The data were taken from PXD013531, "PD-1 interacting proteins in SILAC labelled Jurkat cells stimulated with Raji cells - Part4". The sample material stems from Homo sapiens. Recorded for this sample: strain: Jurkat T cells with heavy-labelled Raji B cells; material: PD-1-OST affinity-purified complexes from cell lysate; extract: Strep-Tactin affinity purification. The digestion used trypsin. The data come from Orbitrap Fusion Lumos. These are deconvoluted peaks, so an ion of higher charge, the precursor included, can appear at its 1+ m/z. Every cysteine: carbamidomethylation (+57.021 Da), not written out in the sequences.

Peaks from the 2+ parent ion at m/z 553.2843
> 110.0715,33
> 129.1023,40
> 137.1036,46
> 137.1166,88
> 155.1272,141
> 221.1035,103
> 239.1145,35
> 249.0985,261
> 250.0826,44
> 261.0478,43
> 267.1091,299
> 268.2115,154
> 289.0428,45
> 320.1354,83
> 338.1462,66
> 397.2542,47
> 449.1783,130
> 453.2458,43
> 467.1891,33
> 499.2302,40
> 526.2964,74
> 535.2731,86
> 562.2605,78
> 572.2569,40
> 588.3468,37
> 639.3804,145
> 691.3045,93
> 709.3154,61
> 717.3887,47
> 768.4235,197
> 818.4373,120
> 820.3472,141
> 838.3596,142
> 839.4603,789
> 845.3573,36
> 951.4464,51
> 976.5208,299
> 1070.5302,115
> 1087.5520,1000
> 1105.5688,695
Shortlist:
- EHAELEELK(+8), almost certain
Modified residues: a heavy SILAC label on K9
Calculated mass: 1104.5543 Da
Error: -0.2 ppm
Backbone bonds with an ion: 8 of 8
Protein match: Inositol 1,4,5-triphosphate receptor associated 2 (IRAG2, Q12912)
Measured neutral mass: 1104.554 Da
Order not fixed by the main ion series: none
Peak assignments: imm. H 110.07, y1-H2O 137.12, y1 155.13, a2 239.11, b2-H2O 249.10, b2 267.11, y2 268.21, b3-H2O 320.14, b3 338.15, y3 397.25, b4-H2O 449.18, b4 467.19, y4 526.30, b5-H2O 562.26, y5 639.38, b6-H2O 691.30, b6 709.32, y6 768.42, b7-H2O 820.35, b7 838.36, y7 839.46, b8 951.45, y8 976.52, prec 1105.57